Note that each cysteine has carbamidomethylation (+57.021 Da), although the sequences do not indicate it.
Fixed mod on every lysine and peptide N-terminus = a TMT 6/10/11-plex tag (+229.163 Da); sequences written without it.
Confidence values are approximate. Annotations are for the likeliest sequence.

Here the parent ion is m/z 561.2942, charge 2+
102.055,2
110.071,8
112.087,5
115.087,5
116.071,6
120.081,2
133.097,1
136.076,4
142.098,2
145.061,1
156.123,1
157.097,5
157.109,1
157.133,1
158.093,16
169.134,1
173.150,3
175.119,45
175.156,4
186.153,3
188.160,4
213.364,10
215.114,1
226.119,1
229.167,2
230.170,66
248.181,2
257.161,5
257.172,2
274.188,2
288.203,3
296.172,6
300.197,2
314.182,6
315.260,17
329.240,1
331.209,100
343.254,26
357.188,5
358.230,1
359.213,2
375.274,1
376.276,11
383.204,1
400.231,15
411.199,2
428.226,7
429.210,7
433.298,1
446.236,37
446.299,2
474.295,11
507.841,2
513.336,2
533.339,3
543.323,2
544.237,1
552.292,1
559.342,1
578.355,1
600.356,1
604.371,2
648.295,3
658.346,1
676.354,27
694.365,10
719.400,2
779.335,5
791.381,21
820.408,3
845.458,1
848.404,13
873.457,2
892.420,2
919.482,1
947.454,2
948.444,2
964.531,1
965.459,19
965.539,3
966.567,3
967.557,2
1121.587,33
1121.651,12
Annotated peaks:
- y1 +R, 175.119
- y2 +V, 274.188
- y3 +G, 331.209
- y4 +N[Deamidated], 446.236
- y6 +SD, 648.295
- y7 +M, 779.335
- b1 +L, 343.254
- b2 +M, 474.295
- b4 +SD, 676.354
- b5 +N[Deamidated], 791.381
- b6 +G, 848.404
- y1-H2O, 157.109
- y1-NH3, 158.093
- y2-NH3, 257.161
- y3-NH3, 314.182
- y4-H2O, 428.226
- y4-NH3, 429.210
- y5-NH3, 544.237
- b4-H2O, 658.346
- a1, 315.260
- a2, 446.299
- a6, 820.408
- parent-H2O++, 552.292
- parent, 1121.587
- internal-GV, 157.097
- imm. R-NH3, 112.087
- whole tag, 230.170
Top hit: LMSDN[Deamidated]GVR
Probability: 0.99
Formula: C43[13C]4H81N12[15N]O16S; Matched intensity: 71%; Source protein: Succinate--CoA ligase [GDP-forming] subunit beta, mitochondrial (SUCLG2, Q96I99); Location: 48-55; Neutral mass: 1120.574 Da

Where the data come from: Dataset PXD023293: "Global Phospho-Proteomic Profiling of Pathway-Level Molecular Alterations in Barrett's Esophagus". The sample under study is from Homo sapiens. Sample details: material: esophageal biopsy; multiplexed: Barrett's esophagus, paired adjacent normal and non-Barrett's control biopsies. The digest was prepared with trypsin. Instrument = Q Exactive HF-X. These are deconvoluted peaks, so an ion of higher charge, the precursor included, can appear at its 1+ m/z.